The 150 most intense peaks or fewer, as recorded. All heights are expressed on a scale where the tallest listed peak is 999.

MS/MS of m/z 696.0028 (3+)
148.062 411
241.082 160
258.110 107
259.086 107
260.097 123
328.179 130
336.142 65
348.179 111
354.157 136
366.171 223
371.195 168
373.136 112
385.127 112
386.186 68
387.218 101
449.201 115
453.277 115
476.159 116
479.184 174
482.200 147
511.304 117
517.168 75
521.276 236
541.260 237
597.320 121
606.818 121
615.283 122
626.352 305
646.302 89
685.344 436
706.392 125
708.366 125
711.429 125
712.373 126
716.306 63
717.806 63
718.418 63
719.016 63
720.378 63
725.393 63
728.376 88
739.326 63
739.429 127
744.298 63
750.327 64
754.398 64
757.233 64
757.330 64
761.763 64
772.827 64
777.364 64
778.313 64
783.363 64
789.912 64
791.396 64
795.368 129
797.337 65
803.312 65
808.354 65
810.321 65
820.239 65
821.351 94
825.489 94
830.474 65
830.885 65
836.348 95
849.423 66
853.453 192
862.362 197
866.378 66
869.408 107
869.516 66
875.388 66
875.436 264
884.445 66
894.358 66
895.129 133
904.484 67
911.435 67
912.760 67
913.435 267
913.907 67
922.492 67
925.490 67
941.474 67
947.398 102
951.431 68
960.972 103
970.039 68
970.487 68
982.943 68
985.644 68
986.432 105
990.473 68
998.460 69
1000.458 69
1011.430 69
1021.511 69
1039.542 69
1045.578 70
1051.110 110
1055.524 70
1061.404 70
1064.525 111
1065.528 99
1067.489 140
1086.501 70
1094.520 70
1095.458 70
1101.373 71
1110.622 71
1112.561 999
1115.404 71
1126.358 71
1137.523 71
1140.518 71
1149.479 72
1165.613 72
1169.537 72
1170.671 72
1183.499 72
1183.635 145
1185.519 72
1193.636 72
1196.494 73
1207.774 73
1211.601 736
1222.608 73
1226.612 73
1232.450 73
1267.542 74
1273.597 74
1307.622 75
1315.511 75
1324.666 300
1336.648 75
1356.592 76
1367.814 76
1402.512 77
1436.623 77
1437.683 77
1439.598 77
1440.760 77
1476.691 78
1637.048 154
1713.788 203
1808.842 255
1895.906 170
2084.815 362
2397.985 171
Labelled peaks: 148.06 [y1], 511.30 [b4], 739.43 [b6], 744.30 [y6-H2O], 853.45 [b7], 875.39 [y7], 913.44 [b16^2+], 922.49 [b8-H2O], 960.97 [b17-H2O^2+], 1055.52 [b9], 1094.52 [b10-H2O], 1211.60 [b11], 1324.67 [b12], 1808.84 [b16-NH3]
First choice: FILHDINSDGVLDEQELE, fairly confident
PTMs: none
Monoisotopic mass: 2084.9902 Da
Precursor mass error: -1.8 ppm
Explained intensity: 17%
From protein: Nucleobindin-1 (NUCB1, Q02818)
Species: Homo sapiens
Residues the ladder does not order: F1-H4, D5-I6, S8-D9, G10-V11, D13-E16

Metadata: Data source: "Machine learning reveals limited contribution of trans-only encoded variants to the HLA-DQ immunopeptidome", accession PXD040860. The sample was obtained from Homo sapiens. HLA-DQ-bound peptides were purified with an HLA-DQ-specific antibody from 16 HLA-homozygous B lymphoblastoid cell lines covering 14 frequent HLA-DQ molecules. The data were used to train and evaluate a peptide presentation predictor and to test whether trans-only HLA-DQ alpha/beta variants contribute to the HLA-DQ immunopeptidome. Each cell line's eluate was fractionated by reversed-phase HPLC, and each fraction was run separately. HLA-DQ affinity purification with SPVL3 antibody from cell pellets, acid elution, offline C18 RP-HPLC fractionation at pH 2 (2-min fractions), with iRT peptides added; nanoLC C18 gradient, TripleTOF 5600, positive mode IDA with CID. Experimental condition: run type: fraction series; strain: IHW09093; material: HLA-homozygous B lymphoblastoid cells; medium: RPMI with 15% fetal bovine serum and sodium pyruvate; extract: HLA-DQ-bound peptides (SPVL3 antibody affinity eluate); fraction: RP-HPLC fraction 23. Keep in mind that nobody digested this sample with a protease before measuring it. Data acquired on TripleTOF 5600.